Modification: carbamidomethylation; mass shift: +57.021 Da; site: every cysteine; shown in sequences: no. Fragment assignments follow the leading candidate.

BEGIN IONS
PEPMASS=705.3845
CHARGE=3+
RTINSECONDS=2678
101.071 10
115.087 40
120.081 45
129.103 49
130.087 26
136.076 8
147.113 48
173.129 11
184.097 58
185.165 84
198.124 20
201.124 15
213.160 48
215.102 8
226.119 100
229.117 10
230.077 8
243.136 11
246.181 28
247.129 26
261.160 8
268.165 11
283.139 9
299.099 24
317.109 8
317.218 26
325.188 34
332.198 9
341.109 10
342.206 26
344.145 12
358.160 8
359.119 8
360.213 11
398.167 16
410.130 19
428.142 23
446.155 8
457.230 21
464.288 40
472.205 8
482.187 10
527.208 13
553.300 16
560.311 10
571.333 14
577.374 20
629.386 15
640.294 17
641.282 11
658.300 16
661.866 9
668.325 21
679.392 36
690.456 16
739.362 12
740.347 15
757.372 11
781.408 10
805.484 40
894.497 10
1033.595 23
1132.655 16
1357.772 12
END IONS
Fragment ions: 147.113 = y1 +K, 246.181 = y2 +V, 317.218 = y3 +A, 464.288 = y4 +F, 577.374 = y5 +I, 690.456 = y6 +I, 805.484 = y7 +D, 1033.595 = y8 +K(succ), 1132.655 = y9 +V, 1357.772 = y11 +PQ, 679.392 = y11^2, 213.160 = b2 +VL, 342.206 = b3 +E, 457.230 = b4 +D, 658.300 = b6 +NS, 757.372 = b7 +V, 129.103 = y1-18, 130.087 = y1-17, 640.294 = b6-18, 641.282 = b6-17, 739.362 = b7-18, 740.347 = b7-17, 185.165 = a2, 198.124 = internal-PQ-28, 201.124 = internal-DI-28, 226.119 = internal-PQ, 229.117 = internal-DI, 230.077 = internal-DN, 243.136 = internal-LE, 261.160 = internal-IF, 299.099 = internal-DNS-18, 317.109 = internal-DNS, 325.188 = internal-VPQ, 332.198 = internal-IFA, 341.109 = internal-EDN-18, 344.145 = internal-K(succ)D, 358.160 = internal-LED, 359.119 = internal-EDN, 446.155 = internal-EDNS, 472.205 = internal-LEDN, 553.300 = internal-PQVK(succ), 668.325 = internal-PQVK(succ)D, 781.408 = internal-PQVK(succ)DI, 101.071 = imm(Q), 120.081 = imm(F)
Top candidate: VLEDNSVPQVK(succ)DIIFAVK (high)
Modifications: succinylation on K11; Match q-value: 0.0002; Protein match: Pyruvate dehydrogenase E1 component subunit beta, mitochondrial (Pdhb, Q9D051); Order taken from the database: V1-L2, N5-S6, P8-Q9

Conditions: Taxonomy: Mus musculus. Brain tissue lysed in urea buffer with nicotinamide and trichostatin A, trypsin-digested, succinyllysine peptides enriched with antibody beads, C18 ZipTip desalting; EASY-nLC 1200 reverse-phase gradient, Q Exactive HF(-X) data-dependent HCD, label-free quantification. Sample conditions: strain: C57BL/6; material: brain tissue; treatment: sham (saline injection); time: 3 days after surgery; extract: succinyllysine-enriched peptides. The proteins underwent trypsin digestion. MS instrument: Q Exactive HF | fragmentation: HCD.